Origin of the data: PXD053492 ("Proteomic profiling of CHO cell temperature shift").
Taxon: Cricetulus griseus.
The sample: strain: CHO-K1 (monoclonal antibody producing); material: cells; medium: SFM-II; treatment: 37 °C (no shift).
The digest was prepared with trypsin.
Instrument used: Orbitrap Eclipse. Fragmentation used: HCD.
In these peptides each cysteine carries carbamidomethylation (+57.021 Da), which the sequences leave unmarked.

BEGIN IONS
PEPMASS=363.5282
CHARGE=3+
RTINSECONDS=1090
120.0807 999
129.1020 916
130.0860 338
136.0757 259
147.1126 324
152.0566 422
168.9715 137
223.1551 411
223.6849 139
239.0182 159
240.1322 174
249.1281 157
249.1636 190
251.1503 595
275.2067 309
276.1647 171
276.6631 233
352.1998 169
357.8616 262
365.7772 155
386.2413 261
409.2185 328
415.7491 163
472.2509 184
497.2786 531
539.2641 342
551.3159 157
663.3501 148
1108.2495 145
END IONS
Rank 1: HLTGEFEKK
Assignment confidence: high
Also possible: none in contention
Molecular formula: C49H77N13O15 | Intensity explained: 57% | Bonds covered: 6 of 8 | Measured neutral mass: 1087.563 Da | Order not shown by the fragments: H1-L2, F6-E7
Identified fragments: 147.11 y1; 275.21 y2; 551.32 y4; 276.16 y4++; 251.15 b2; 352.20 b3; 409.22 b4; 129.10 y1-H2O; 130.09 y1-NH3; 386.24 y3-H2O; 223.16 a2; 120.08 imm F